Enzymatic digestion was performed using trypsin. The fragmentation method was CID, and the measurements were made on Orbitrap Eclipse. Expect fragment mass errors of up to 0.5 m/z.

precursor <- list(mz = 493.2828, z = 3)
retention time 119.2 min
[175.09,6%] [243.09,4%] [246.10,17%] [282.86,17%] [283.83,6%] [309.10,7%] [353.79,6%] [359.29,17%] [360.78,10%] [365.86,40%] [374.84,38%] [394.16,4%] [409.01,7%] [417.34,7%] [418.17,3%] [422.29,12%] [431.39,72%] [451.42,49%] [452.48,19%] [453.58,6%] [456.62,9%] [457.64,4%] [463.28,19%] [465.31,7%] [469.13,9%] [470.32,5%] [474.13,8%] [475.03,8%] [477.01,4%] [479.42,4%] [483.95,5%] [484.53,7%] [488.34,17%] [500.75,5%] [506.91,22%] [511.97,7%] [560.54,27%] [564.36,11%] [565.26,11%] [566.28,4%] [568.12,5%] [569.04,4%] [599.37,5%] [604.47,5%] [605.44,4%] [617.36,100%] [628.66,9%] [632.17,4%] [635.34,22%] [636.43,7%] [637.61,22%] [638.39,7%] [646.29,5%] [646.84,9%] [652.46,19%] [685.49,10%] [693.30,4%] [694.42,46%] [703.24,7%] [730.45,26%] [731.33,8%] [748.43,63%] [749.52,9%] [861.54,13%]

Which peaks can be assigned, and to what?
- 175.09: y1 +R
- 246.10: y2 +A
- 359.29: y3 +L
- 488.34: y4 +E
- 617.36: y5 +E
- 730.45: y6 +L
- 365.86: y6++
- 635.34: b3 +(tmtpro)-WSG
- 748.43: b4 +L
- 374.84: b4++
- 861.54: b5 +L
- 431.39: b5++
- 560.54: b7++ +EE
- 652.46: b9++ +LA
- 599.37: y5-H2O
- 463.28: a1
- 422.29: y7++ or b5-H2O++
- 636.43: b3 isotope
- 731.33: y6 isotope
- 749.52: b4 isotope

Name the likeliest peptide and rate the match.
(tmtpro)-WSGLLEELAR (0.99)

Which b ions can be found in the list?
b3, b4, b5, b7 and b9.